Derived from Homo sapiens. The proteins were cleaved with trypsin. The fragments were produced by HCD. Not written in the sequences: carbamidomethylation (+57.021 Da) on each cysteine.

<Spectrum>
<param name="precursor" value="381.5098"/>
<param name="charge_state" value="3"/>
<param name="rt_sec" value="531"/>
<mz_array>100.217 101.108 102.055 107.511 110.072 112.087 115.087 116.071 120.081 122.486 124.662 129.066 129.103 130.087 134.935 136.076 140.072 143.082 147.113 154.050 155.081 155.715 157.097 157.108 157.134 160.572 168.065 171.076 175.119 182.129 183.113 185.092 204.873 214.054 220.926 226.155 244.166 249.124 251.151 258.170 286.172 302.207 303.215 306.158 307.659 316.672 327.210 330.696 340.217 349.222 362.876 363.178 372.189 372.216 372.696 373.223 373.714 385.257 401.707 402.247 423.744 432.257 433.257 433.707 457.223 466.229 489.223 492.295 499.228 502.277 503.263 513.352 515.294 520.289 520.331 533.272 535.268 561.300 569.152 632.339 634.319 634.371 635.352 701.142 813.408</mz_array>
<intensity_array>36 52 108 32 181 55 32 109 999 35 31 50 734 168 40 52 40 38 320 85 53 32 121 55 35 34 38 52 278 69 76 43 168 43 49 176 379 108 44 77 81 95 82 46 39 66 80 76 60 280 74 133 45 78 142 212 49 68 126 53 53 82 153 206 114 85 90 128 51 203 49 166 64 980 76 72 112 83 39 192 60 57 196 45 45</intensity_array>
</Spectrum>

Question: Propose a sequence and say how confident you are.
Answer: FESM[Oxidation]AEEKR 99%

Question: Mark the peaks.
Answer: 101.108 -> immonium K; 102.055 -> immonium E; 112.087 -> immonium R-NH3; 120.081 -> immonium F; 157.108 -> y1-H2O; 175.119 -> y1; 249.124 -> a2; 303.215 -> y2; 316.672 -> y5²⁺; 401.707 -> y7-CH4SO²⁺; 432.257 -> y3; 433.707 -> y7²⁺; 489.223 -> y8-H2O²⁺; 561.300 -> y4; 632.339 -> y5

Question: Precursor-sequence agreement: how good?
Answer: By calculation the m/z is 381.5097, which means an error of +0.2 ppm.